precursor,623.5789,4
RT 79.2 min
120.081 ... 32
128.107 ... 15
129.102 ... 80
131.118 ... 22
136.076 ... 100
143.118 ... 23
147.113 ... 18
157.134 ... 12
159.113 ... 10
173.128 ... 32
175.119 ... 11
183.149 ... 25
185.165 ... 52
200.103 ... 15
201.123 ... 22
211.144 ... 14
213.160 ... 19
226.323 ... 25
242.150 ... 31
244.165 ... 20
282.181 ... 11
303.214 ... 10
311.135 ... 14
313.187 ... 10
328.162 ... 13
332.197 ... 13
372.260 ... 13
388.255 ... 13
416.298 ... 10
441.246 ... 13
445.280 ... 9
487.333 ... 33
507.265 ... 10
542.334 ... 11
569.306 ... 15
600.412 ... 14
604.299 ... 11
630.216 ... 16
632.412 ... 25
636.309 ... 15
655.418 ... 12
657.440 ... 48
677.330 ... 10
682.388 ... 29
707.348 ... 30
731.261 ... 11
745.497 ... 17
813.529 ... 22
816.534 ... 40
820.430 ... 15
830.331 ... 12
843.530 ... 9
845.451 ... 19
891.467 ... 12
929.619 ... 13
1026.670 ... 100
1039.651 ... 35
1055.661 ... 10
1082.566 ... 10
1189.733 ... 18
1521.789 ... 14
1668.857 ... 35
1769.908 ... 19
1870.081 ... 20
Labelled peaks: y1 +K 147.113; y2 +R 303.214; y3 +L 416.298; y4 +A 487.333; y6 +GL 657.440; y8 +GV 813.529; y10 +EL 1055.661; b2 +LV 213.160; y1-H2O 129.102; a2 185.165; imm F 120.081; imm Y 136.076
Plausible peptides: {"LVESHGFEDYMKELGVGLALRK": "fairly confident"}
Modifications: none
Elemental formula: C112H179N29O33S
Calculated mass: 2490.2941 Da
Precursor mass error: -3.0 ppm
Bonds covered: 8 of 21
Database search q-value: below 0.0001
Order not shown by the fragments: L1-V2, E3-K12, E13-L14, G15-V16, G17-L18
Apparently also in the isolation window: LQQAQLYPIAIFIKPK, 3+, precursor 624.38. Ions: b2 242.150; y2 244.165; y3 372.260; b4 441.246; b5 569.306; y5 632.412; b6 682.388; y6 745.497; y7 816.534; b7 845.451; y8 929.619; y9 1026.670; y10 1189.733

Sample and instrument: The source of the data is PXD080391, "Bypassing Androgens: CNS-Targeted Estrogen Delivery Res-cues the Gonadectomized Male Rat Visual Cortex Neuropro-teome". Source organism: Rattus norvegicus. Sample conditions: strain: Brown Norway; material: visual cortex. The peptides come from proteins digested with trypsin. Instrument for these spectra: Orbitrap Exploris 480.